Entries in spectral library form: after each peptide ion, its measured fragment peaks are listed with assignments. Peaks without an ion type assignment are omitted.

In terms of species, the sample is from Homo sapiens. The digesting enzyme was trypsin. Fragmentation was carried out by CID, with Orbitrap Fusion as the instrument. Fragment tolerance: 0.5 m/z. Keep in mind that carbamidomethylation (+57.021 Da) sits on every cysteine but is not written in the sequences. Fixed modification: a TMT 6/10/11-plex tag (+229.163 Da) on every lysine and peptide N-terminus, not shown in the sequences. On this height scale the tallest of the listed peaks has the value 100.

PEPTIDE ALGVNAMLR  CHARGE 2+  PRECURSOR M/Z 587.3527
175.18 Th, 15 (y1)
271.16 Th, 13 (y2-NH3)
273.24 Th, 20 (a1)
288.24 Th, 3 (y2)
301.24 Th, 55 (b1)
386.34 Th, 12 (a2)
402.24 Th, 9 (y3-NH3)
414.33 Th, 36 (b2)
415.33 Th, 4 (b2 13C)
419.34 Th, 5 (y3)
471.33 Th, 30 (b3)
472.32 Th, 4 (b3 13C)
490.27 Th, 9 (y4)
542.41 Th, 7 (a4)
570.30 Th, 34 (b4)
571.13 Th, 4 (b4 13C)
578.34 Th, 29 (precursor-H2O++)
604.25 Th, 14 (y5)
684.34 Th, 43 (b5)
685.24 Th, 8 (b5 13C)
703.53 Th, 8 (y6)
727.31 Th, 4 (a6)
743.22 Th, 3 (y7-NH3)
755.39 Th, 85 (b6)
756.45 Th, 13 (b6 13C)
760.32 Th, 82 (y7)
761.43 Th, 12 (y7 13C)
869.35 Th, 5 (b7-NH3)
873.63 Th, 100 (y8)
886.28 Th, 91 (b7)
887.38 Th, 16 (b7 13C)
999.33 Th, 50 (b8)
1000.36 Th, 11 (b8 13C)
Reliability: 0.99

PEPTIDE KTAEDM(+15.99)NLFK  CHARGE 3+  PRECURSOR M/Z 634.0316
376.41 Th, 24 (y1)
445.08 Th, 14 (b4++)
502.51 Th, 100 (b5++)
523.49 Th, 38 (y2)
524.56 Th, 6 (y2 13C)
607.12 Th, 87 (y8++)
619.60 Th, 13 (y3-NH3)
657.48 Th, 20 (y9++)
689.52 Th, 27 (b8++)
Reliability: 0.99

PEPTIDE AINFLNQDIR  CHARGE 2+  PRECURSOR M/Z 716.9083
288.29 Th, 100 (y2)
301.26 Th, 15 (b1)
528.40 Th, 17 (b3)
645.47 Th, 13 (y5)
647.49 Th, 15 (a4)
675.35 Th, 22 (b4)
708.21 Th, 43 (precursor-H2O++)
760.49 Th, 9 (a5)
788.73 Th, 32 (b5)
885.55 Th, 11 (b6-NH3)
905.43 Th, 12 (y7)
1145.89 Th, 24 (b8)
1258.65 Th, 13 (b9)
Reliability: 0.99

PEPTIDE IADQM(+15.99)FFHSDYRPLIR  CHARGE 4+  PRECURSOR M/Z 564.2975
409.64 Th, 100 (y6++)
529.33 Th, 6 (b3)
530.36 Th, 2 (b3 13C)
579.05 Th, 5 (y9++)
618.43 Th, 3 (b8++)
657.36 Th, 2 (b4)
658.36 Th, 1 (b4 13C)
719.74 Th, 88 (b10++)
726.17 Th, 7 (y11++)
Reliability: 0.99

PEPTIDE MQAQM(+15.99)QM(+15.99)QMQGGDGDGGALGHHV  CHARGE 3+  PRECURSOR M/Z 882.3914
449.23 Th, 24 (y4)
489.30 Th, 32 (b2)
560.28 Th, 30 (b3)
562.32 Th, 22 (y5)
688.34 Th, 74 (b4)
689.36 Th, 20 (b4 13C)
747.30 Th, 90 (y8)
748.38 Th, 29 (y8 13C)
778.28 Th, 52 (b11++)
835.24 Th, 57 (b5)
836.34 Th, 18 (b5 13C)
919.19 Th, 57 (y10)
963.25 Th, 55 (b6)
964.25 Th, 28 (b6 13C)
1091.19 Th, 35 (y12)
1092.19 Th, 23 (y12 13C)
1148.17 Th, 100 (y13)
1149.18 Th, 89 (y13 13C)
1196.14 Th, 19 (b21++)
1238.30 Th, 29 (b8)
1239.33 Th, 20 (b8 13C)
1259.29 Th, 45 (y14-NH3)
1260.34 Th, 34 (y14-NH3 13C)
1369.47 Th, 32 (b9)
1370.49 Th, 25 (b9 13C)
1407.50 Th, 17 (y15)
1408.50 Th, 18 (y15 13C)
1497.63 Th, 18 (b10)
1498.61 Th, 19 (b10 13C)
Reliability: 0.95